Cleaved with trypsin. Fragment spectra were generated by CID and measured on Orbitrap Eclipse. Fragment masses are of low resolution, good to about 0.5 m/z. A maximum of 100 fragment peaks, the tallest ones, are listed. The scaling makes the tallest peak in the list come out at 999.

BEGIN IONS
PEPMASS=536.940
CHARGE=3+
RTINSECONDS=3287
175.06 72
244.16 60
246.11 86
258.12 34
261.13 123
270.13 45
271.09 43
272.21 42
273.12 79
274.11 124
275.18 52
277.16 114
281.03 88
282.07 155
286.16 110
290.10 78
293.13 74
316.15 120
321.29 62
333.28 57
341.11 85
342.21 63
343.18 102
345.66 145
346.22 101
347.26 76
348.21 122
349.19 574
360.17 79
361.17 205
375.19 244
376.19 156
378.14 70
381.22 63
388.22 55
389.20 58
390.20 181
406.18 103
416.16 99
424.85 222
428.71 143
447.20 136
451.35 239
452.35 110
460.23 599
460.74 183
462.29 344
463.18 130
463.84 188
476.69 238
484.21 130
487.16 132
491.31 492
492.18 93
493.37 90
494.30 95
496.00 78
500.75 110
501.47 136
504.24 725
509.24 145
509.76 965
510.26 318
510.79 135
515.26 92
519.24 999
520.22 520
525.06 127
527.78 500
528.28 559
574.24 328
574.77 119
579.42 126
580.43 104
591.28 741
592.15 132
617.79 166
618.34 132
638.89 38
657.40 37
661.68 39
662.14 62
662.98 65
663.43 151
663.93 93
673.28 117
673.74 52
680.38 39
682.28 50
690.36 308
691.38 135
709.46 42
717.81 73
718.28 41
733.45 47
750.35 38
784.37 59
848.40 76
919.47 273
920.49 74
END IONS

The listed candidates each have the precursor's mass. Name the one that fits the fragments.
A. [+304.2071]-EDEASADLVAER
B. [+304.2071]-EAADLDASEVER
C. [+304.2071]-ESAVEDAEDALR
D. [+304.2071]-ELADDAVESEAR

The peptide is [+304.2071]-ELADDAVESEAR (D). b and y ions matched: 2 for A, 5 for B, 4 for C and 13 for D.

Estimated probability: 99%
Fragment assignments:
519.24: a2+
509.76: b7++
591.28: y5+
460.23: b6++
462.29: y4+
690.36: y6+
919.47: b6+
375.19: y3+
451.35: b6-H2O++
617.79: b9++
345.66: y6++
691.38: y6+ iso1
618.34: b3+
592.15: y5+ iso1
463.18: y4+ iso1
574.77: b8++
246.11: y2+
848.40: b5+
920.49: b6+ iso1
717.81: b11++
175.06: y1+
381.22: y7++
733.45: b4+